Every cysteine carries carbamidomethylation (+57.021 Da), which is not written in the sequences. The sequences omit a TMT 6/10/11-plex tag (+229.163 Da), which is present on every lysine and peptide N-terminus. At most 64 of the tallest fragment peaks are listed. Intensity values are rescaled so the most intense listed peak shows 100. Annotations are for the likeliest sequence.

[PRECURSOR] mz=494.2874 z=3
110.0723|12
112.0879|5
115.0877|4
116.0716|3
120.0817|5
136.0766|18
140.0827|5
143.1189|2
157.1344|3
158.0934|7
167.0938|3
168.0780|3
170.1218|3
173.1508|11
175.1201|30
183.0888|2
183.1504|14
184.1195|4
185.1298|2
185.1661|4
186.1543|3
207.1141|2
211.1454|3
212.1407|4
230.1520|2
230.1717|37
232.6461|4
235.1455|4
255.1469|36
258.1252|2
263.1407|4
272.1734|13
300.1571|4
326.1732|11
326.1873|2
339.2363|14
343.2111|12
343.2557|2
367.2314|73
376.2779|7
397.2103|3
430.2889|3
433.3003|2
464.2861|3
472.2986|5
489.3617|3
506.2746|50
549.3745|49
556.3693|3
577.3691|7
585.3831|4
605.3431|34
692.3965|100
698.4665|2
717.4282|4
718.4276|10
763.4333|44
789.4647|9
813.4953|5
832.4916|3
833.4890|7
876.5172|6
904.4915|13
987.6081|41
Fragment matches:
110.0723  imm H
112.0879  imm R-NH3
136.0766  imm Y
157.1344  int(AL-CO)
158.0934  y1-NH3
175.1201  y1
183.1504  int(PL-CO)
184.1195  b1++
185.1298  int(AL)
211.1454  int(PL)
230.1717  whole tag
232.6461  b2++
235.1455  int(VY-CO)
255.1469  y2-NH3
263.1407  int(VY)
272.1734  y2
300.1571  int(LDA)
326.1732  int(PLD)
326.1873  y3-NH3
339.2363  a1
343.2111  y3
367.2314  b1
397.2103  int(PLDA)
464.2861  b2
506.2746  y4
549.3745  a3
577.3691  b3
605.3431  y5
692.3965  b4
718.4276  y6
763.4333  b5
789.4647  y7
876.5172  b6
904.4915  y8
Best match: HPLDALVYAPR
Probability correct: 99%
Could also be: none close
Formula: C66[13C]4H110N17[15N]O17 | Theoretical neutral mass: 1479.8401 Da | Matched intensity: 81% | Backbone bonds with an ion: 10 of 10 | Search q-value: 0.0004 | Source protein: HupV protein (hoxC, Q79IP6) | Taxon: Cupriavidus necator | Neutral mass: 1479.840 Da | Residues whose order the peaks leave open: none

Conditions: The sample was obtained from Cupriavidus necator H16. Conditions of this sample: strain: H16; material: cells. enzyme=trypsin. Instrument: Q Exactive. The software merged each recognised isotope cluster into one peak at charge 1.